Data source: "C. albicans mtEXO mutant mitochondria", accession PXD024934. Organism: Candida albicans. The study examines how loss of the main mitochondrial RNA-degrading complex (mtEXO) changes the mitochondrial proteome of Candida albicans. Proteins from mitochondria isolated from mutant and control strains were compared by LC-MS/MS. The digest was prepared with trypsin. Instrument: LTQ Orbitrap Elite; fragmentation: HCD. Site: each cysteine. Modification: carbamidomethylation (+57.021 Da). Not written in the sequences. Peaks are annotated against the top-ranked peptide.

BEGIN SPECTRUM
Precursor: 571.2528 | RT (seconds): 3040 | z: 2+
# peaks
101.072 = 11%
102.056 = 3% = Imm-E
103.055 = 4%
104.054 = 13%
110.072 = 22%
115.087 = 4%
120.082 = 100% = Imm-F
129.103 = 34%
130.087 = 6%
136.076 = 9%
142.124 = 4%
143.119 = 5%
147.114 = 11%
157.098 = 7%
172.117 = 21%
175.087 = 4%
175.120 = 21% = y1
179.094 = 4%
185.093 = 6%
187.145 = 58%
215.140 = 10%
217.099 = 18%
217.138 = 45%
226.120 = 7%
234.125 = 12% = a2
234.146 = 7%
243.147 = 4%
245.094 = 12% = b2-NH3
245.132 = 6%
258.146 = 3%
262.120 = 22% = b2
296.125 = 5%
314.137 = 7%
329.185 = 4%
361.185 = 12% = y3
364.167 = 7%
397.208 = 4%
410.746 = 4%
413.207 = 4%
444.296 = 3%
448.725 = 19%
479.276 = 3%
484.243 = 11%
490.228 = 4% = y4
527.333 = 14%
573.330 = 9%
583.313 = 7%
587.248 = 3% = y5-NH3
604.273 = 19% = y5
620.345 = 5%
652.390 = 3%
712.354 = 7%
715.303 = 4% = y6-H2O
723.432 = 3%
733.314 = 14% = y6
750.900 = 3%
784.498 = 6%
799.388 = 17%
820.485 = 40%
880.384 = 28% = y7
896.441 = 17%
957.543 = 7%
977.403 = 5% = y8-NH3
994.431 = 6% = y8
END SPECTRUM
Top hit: FNFENEGER - firm
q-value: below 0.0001
Protein: Importin-95 (CAALFM_C102240WA, Q59VX7)
Position in protein: 210-218
Likely also present: MLPSEVSYSK (2+), giving y1 147.11 | y2 234.15 | b2 245.13 | y3 397.21 | y4 484.24 | y5 583.31 | y6 712.35 | y7 799.39 | y8 896.44